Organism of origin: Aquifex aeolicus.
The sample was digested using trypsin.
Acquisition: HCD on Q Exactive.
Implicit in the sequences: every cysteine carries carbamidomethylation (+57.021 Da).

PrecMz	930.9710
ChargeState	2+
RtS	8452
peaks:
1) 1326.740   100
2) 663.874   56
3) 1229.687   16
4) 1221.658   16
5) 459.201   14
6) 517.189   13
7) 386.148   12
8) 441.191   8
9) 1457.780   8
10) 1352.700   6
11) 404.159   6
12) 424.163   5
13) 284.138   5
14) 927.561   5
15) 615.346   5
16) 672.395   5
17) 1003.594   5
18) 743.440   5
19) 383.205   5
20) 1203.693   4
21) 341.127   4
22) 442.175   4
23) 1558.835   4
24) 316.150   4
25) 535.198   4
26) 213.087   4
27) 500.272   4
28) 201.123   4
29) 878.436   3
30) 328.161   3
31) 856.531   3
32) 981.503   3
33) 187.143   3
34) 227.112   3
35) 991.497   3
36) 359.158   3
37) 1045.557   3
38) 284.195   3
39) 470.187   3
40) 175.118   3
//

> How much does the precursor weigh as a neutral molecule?
1859.927 Da, the result of (m/z minus 1.00728) times 2.

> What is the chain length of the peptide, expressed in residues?
The peptide has 17 residues.

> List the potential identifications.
{"GGGMTMPPEFIVQEVLR": "99%"}

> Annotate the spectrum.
[(1326.740, "y11"), (663.874, "y11 2+"), (1229.687, "y10"), (517.189, "b6-H2O"), (386.148, "b5-H2O"), (1457.780, "y12"), (404.159, "b5"), (615.346, "y10 2+"), (1003.594, "y8"), (743.440, "y6"), (1558.835, "y13"), (535.198, "b6"), (856.531, "y7"), (175.118, "y1")]

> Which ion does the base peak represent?
m/z 1326.740 = y11; the last 11 residues (PPEFIVQEVLR), charge 1+.

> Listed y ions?
y1, y6, y7, y8, y10, y11, y12 and y13.

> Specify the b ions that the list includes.
b5 and b6.